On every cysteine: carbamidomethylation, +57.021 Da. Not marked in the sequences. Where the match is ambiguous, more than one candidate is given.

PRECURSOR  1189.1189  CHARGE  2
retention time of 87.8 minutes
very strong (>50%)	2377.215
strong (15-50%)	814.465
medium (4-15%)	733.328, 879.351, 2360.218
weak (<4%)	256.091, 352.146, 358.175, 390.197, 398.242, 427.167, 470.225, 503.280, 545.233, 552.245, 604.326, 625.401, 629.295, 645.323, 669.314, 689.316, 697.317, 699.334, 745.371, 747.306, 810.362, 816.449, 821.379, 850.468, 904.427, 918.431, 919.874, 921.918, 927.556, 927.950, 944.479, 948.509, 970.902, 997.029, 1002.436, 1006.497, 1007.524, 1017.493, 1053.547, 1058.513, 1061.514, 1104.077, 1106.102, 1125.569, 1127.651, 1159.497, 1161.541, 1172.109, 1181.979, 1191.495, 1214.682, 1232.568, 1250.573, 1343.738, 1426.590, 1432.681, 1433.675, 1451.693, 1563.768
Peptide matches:
* DGLTTSGTTSLESSLIPLTLENK: 90%
Monoisotopic mass: 2376.2272 Da
Precursor mass error: -1.6 ppm
Explained intensity: 62%
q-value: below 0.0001
Residues the ladder does not order: D1-T8, T9-L11, S14-L15, P17-L18, E21-K23
Assigned peaks: p+ at 2377.215; y7+ at 814.465; b8+ at 733.328; y5+ at 604.326; y8+ at 927.556; y12+ at 1343.738; b5-H2O+ at 470.225; y4+ at 503.280; b13+ at 1250.573; y3+ at 390.197; b13-H2O+ at 1232.568; b15-H2O+ M+1 at 1433.675; b15-H2O+ at 1432.681; y11+ at 1214.682; b16+ at 1563.768; y10+ at 1127.651

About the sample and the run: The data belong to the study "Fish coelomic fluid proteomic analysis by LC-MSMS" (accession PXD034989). Protease for the digest: trypsin. Instrument of acquisition: timsTOF Pro.